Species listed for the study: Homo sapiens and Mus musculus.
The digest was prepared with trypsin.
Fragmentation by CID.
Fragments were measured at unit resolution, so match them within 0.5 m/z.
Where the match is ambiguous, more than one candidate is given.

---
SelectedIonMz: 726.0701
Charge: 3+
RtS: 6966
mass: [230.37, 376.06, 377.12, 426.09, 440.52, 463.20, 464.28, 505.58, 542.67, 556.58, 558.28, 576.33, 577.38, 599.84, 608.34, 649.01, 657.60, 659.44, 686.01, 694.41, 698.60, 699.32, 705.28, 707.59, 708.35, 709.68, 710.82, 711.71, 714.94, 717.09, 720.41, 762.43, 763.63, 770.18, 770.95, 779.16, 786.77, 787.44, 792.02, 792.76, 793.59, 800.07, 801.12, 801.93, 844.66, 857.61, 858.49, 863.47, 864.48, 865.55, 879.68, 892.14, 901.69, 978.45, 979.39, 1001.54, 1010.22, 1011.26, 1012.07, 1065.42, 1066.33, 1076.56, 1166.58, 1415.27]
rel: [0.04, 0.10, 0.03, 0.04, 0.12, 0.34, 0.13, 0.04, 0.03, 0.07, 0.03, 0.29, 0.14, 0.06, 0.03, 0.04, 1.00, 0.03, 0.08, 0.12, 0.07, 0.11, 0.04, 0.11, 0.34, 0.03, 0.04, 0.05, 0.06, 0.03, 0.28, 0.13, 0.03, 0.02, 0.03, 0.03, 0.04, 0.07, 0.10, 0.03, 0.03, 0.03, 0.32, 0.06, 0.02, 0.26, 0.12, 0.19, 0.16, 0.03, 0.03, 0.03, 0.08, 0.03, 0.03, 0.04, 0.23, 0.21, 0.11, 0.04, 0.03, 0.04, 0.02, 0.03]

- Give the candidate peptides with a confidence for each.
  [TMT6plex]-K[TMT6plex]YEMTSDTWLSK[TMT6plex]
Certainty: 0.99
Next best: none close

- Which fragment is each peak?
    657.60 b7++
  708.35 b8++
  463.20 y2
  801.12 b9++
  576.33 y3
  857.61 b10++
  863.47 y5
  577.38 y3 isotope
  762.43 y4
  464.28 y2 isotope
  440.52 b3++
  699.32 b8-NH3++ or b8-H2O++
  376.06 y1 or b2++
  792.02 b9-H2O++
  599.84 b6++
  1065.42 y7
  558.28 y3-H2O
  978.45 y6
  1066.33 y7 isotope
  1166.58 y8